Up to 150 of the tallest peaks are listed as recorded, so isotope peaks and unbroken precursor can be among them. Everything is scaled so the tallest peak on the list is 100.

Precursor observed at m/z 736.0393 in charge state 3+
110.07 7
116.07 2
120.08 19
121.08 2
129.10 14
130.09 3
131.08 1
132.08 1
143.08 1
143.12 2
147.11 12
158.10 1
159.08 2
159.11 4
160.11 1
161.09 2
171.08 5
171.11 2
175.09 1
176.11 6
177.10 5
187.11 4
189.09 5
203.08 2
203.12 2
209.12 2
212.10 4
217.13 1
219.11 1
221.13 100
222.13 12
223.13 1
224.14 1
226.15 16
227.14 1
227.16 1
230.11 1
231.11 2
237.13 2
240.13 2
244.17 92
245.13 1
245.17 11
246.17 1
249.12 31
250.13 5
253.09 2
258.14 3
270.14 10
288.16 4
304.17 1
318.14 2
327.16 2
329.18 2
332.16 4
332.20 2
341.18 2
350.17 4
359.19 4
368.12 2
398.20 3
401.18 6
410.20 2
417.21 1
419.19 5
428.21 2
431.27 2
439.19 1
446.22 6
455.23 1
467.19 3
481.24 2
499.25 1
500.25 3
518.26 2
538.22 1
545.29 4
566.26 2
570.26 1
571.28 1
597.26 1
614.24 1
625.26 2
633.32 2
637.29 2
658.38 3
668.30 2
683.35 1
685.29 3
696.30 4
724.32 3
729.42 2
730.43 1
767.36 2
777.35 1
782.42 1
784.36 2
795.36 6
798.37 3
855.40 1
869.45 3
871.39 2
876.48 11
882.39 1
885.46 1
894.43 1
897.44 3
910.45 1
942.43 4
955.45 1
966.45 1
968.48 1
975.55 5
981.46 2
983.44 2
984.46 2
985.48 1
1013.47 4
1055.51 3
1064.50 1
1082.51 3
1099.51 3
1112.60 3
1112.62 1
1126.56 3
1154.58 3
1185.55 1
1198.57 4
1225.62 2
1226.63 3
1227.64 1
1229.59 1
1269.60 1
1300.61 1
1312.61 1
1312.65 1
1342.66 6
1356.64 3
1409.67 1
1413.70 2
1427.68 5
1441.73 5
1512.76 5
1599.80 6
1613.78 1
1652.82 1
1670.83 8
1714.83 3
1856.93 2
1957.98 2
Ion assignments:
110.07	imm(H)
120.08	imm(F)
121.08	imm(F) isotope
129.10	y1-H2O
130.09	y1-NH3
131.08	int AS-CO
143.12	int VA-CO
147.11	y1
159.08	int AS
159.11	int SV-CO
161.09	int TS-CO
171.08	int TS-H2O
171.11	int VA
187.11	int SV
189.09	int TS
212.10	int ASA-H2O
219.11	int FA
221.13	a2
222.13	a2 isotope
223.13	a2 2nd isotope
226.15	y2-H2O
227.14	y2-NH3
227.16	y2-H2O isotope
230.11	int ASA
231.11	b2-H2O
237.13	int HV
240.13	int SVA-H2O
244.17	y2
245.17	y2 isotope
246.17	y2 2nd isotope
249.12	b2
250.13	b2 isotope
253.09	int DH
258.14	int SVA
270.14	int TSV-H2O
288.16	int TSV
329.18	int VASA
332.16	b3-H2O
332.20	int FAL
341.18	y3-H2O
350.17	b3
359.19	y3
368.12	int DDH
419.19	b4-H2O
428.21	y4-H2O
431.27	int VFAL
446.22	y4
467.19	int VDDH
518.26	b5-H2O
545.29	y5
658.38	y6
729.42	y7
876.48	y8
885.46	y17 2+
975.55	y9
1112.60	y10
1312.61	b13-H2O
1342.66	y12
1441.73	y13
1512.76	y14
1599.80	y15
1652.82	y16-H2O
1670.83	y16
1856.93	y18
1957.98	y19
Assignment: TFTSVASAVDDHVFALVSDPK
Confidence: very strong
Elemental formula: C99H152N24O33 | Precursor error: +0.3 ppm | Intensity explained: 74% | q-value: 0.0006 | Order not fixed by the main ion series: T1-F2

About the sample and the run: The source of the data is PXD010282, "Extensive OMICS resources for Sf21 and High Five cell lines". Species in the dataset: Spodoptera frugiperda and Trichoplusia ni. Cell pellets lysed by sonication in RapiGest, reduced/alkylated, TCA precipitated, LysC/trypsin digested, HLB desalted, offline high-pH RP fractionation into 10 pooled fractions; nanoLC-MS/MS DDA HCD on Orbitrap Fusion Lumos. Sample conditions: strain: Sf21; material: cells; extract: tryptic peptides, high pH reversed-phase prefractionated; method: MaxQuant Andromeda peak list, HCD FTMS. Protease for the digest: trypsin. Fragment m/z values are singly charged equivalents where a charge could be assigned, and as recorded otherwise.